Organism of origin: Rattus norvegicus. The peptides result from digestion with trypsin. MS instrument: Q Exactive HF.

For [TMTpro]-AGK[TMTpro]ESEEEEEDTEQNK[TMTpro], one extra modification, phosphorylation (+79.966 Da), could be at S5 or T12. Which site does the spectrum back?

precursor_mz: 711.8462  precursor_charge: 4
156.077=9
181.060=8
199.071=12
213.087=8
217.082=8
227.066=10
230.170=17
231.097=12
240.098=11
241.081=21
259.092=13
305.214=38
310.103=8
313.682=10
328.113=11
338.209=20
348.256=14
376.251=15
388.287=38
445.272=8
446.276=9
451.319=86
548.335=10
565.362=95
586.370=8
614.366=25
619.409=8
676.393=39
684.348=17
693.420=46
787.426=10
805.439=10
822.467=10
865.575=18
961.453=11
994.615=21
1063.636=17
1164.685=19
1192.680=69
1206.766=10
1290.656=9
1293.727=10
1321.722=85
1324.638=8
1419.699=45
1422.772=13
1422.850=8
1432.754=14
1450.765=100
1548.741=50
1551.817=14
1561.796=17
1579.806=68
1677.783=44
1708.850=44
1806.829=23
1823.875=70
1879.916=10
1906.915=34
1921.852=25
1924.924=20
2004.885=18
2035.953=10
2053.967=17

S5 carries the modification: [TMTpro]-AGK[TMTpro]ES[Phospho]EEEEEDTEQNK[TMTpro]. The signal assigned to b7+ at 1419.699, b8+ at 1548.741 and b9+ at 1677.783 is compatible with S5 and not with T12.

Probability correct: 99%
Ion assignments:
m/z 1450.77: b8-H3PO4+
m/z 565.36: y2+
m/z 451.32: y1+
m/z 1321.72: b7-H3PO4+
m/z 1823.88: b11-H3PO4+
m/z 1192.68: b6-H3PO4+
m/z 1579.81: b9-H3PO4+
m/z 1548.74: b8+
m/z 693.42: y3+
m/z 1419.70: b7+
m/z 1677.78: b9+
m/z 1708.85: b10-H3PO4+
m/z 676.39: y3-NH3+
m/z 305.21: tag ion
m/z 1921.85: b11+
m/z 1806.83: b10+
m/z 994.62: b4+
m/z 241.08: EE-H2O internal
m/z 1924.92: b12-H3PO4+
m/z 2004.89: b12-H2O+
m/z 865.58: b3+
m/z 2053.97: b13-H3PO4+
m/z 1063.64: b5-H3PO4+
m/z 376.25: b1+
m/z 348.26: a1+
m/z 259.09: EE internal
m/z 199.07: DT-H2O internal
m/z 231.10: TE internal
m/z 548.34: y2-NH3+
m/z 822.47: y4+
m/z 805.44: y4-NH3+
m/z 1290.66: b6+
m/z 217.08: DT internal
m/z 213.09: TE-H2O internal